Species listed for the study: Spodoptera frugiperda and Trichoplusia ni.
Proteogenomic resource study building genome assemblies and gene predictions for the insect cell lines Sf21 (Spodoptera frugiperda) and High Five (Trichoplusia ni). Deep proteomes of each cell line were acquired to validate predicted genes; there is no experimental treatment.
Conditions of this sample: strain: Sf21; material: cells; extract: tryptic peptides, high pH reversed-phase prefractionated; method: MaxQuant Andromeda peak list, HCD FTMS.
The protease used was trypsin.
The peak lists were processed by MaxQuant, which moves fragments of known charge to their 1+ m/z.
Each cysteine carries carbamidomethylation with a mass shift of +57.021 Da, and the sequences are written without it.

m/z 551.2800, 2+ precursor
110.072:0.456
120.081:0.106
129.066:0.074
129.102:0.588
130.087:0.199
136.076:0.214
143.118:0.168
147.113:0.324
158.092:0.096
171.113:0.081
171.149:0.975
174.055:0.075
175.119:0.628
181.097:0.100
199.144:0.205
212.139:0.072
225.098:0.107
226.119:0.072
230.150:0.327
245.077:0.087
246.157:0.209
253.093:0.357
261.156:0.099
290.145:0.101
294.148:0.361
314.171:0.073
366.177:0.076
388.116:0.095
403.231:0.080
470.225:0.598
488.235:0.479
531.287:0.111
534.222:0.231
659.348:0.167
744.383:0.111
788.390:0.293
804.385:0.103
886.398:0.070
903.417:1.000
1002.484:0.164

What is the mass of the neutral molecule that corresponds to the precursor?
By the relation M = (m/z − 1.00728) × 2, M is 1100.545 Da.

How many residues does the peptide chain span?
It has 9 residues.

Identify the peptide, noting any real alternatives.
VVDEQQIDR [99%]

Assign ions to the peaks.
y1 = 175.119 | y2 = 290.145 | y3 = 403.231 | y4 = 531.287 | y5 = 659.348 | y6 = 788.390 | y7 = 903.417 | y8 = 1002.484 | b2 = 199.144 | b3 = 314.171 | y1-17 = 158.092 | y7-17 = 886.398 | a2 = 171.149 | internal-DE = 245.077

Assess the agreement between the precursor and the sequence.
Theoretical m/z 551.2804; mass error -0.7 ppm.

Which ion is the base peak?
m/z 903.417, ion y7, the last 7 residues (DEQQIDR), charge 1+.